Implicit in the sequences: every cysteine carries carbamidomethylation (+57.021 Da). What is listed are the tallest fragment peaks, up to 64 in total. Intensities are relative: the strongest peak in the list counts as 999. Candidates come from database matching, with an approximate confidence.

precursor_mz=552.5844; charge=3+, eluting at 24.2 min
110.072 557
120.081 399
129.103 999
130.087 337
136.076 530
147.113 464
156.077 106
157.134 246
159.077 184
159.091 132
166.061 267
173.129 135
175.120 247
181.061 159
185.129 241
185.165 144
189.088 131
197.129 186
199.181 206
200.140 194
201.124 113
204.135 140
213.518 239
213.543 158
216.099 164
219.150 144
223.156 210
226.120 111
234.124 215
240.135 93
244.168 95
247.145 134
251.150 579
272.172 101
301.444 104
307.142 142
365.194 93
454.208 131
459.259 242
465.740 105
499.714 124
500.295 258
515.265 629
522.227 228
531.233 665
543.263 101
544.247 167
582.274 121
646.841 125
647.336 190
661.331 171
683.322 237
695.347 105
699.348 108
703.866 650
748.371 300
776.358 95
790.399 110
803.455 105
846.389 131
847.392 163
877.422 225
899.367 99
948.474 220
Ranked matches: {"SQSDKTYYTQFCK": "almost certain, 99%"}
Modifications: only the fixed ones
Chemical formula: C72H106N18O25S
Calculated monoisotopic mass: 1654.7297 Da
Matched intensity: 25%
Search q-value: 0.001
Source protein: Choline transporter-like protein 2 (slc44a2, A0A8M2BD93)
Protein positions: 129-141
Protein's organism: Danio rerio
Observed mass: 1654.731 Da
Annotation: 147.113 [y1 +K], 307.142 [y2 +C], 454.208 [y3 +F], 582.274 [y4 +Q], 683.322 [y5 +T], 846.389 [y6 +Y], 216.099 [b2 +SQ], 129.103 [y1-H2O], 130.087 [y1-NH3], 120.081 [imm. F], 136.076 [imm. Y]

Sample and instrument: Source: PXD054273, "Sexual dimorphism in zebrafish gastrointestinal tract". Biological source: Danio rerio. The sample: material: gastrointestinal tract. Proteolysis: trypsin. Fragmentation: HCD; instrument: Q Exactive HF.